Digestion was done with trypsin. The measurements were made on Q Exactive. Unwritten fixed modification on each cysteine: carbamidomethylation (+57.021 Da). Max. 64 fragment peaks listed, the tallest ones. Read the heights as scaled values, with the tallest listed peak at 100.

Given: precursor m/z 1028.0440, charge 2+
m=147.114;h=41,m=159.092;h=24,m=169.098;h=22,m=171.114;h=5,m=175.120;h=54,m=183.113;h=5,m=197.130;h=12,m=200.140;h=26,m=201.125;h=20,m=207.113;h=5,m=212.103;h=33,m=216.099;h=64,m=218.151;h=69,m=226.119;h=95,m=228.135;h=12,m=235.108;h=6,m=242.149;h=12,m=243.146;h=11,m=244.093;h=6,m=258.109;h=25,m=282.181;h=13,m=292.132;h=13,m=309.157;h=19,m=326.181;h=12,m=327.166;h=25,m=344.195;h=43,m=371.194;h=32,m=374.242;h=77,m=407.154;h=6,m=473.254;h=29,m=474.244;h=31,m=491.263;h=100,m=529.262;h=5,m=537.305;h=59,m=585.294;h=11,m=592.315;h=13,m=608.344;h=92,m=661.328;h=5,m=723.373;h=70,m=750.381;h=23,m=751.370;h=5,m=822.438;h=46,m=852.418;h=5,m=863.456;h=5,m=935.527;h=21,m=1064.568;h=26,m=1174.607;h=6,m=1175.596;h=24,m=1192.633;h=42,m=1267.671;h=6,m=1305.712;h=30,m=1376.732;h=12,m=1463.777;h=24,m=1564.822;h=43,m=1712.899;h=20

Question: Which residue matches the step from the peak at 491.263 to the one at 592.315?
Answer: The difference is 101.052, which corresponds to threonine (T), residue mass 101.048.

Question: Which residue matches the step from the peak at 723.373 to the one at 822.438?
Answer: Gap 99.065: valine (V), residue mass 99.068.

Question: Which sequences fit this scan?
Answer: TNKFTSAIQEIVDAYGVAK
Assignment confidence: confident

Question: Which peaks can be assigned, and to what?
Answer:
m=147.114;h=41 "y1",m=159.092;h=24 "?",m=169.098;h=22 "?",m=171.114;h=5 "internal-VA",m=175.120;h=54 "?",m=183.113;h=5 "?",m=197.130;h=12 "?",m=200.140;h=26 "y2-H2O",m=201.125;h=20 "y2-NH3",m=207.113;h=5 "internal-AY-CO",m=212.103;h=33 "?",m=216.099;h=64 "b2",m=218.151;h=69 "y2",m=226.119;h=95 "?",m=228.135;h=12 "internal-GVA",m=235.108;h=6 "internal-AY",m=242.149;h=12 "internal-IQ",m=243.146;h=11 "internal-NK",m=244.093;h=6 "?",m=258.109;h=25 "internal-QE",m=282.181;h=13 "?",m=292.132;h=13 "internal-AYG",m=309.157;h=19 "?",m=326.181;h=12 "b3-H2O",m=327.166;h=25 "b3-NH3",m=344.195;h=43 "b3",m=371.194;h=32 "internal-IQE",m=374.242;h=77 "y4",m=407.154;h=6 "?",m=473.254;h=29 "b4-H2O",m=474.244;h=31 "b4-NH3",m=491.263;h=100 "b4",m=529.262;h=5 "?",m=537.305;h=59 "y5",m=585.294;h=11 "?",m=592.315;h=13 "b5",m=608.344;h=92 "y6",m=661.328;h=5 "b6-H2O",m=723.373;h=70 "y7",m=750.381;h=23 "b7",m=751.370;h=5 "?",m=822.438;h=46 "y8",m=852.418;h=5 "?",m=863.456;h=5 "b8",m=935.527;h=21 "y9",m=1064.568;h=26 "y10",m=1174.607;h=6 "y11-H2O",m=1175.596;h=24 "y11-NH3",m=1192.633;h=42 "y11",m=1267.671;h=6 "?",m=1305.712;h=30 "y12",m=1376.732;h=12 "y13",m=1463.777;h=24 "y14",m=1564.822;h=43 "y15",m=1712.899;h=20 "?"